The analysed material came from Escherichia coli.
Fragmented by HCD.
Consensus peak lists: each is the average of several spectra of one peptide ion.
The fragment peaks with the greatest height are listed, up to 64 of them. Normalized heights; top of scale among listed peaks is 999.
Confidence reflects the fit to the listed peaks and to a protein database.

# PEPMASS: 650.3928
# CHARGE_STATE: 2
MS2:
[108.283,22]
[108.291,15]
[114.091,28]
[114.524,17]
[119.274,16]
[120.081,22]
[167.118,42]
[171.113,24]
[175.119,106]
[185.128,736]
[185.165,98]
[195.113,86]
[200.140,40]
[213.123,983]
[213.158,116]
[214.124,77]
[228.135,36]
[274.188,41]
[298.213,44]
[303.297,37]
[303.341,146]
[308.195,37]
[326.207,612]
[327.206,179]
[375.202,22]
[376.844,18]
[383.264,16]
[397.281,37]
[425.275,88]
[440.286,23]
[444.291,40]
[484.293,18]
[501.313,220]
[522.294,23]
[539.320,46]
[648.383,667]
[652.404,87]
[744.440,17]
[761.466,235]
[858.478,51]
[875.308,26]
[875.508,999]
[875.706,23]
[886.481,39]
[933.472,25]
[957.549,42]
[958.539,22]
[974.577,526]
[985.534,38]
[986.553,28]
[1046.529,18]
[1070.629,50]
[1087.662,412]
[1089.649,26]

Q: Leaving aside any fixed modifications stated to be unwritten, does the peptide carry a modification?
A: Affirmative: formylation on the N-terminus.

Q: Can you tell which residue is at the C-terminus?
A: Arginine [R].

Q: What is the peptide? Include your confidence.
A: (+27.99)-AILVNIFGGIVR, very high, 99%

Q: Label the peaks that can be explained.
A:
ion	m/z
F immonium	120.081
GI internal	171.113
y1	175.119
a2	185.128
LV-CO internal	185.165
b2-H2O	195.113
NI-CO internal	200.140
b2	213.123
LV internal	213.158
b2 M+1	214.124
NI internal	228.135
y2	274.188
a3	298.213
b3-H2O	308.195
b3	326.207
LVN internal	327.206
NIF internal	375.202
a4	397.281
b4	425.275
ILVN internal	440.286
y4	444.291
y5	501.313
b5-NH3	522.294
b5	539.320
y6	648.383
b6	652.404
y7-NH3	744.440
y7	761.466
y8-NH3	858.478
y8	875.508
y9-NH3	957.549
y9-NH3 M+1	958.539
y9	974.577
y10-NH3	1070.629
y10	1087.662

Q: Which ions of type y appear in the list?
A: y1, y2, y4, y5, y6, y7, y8, y9 and y10.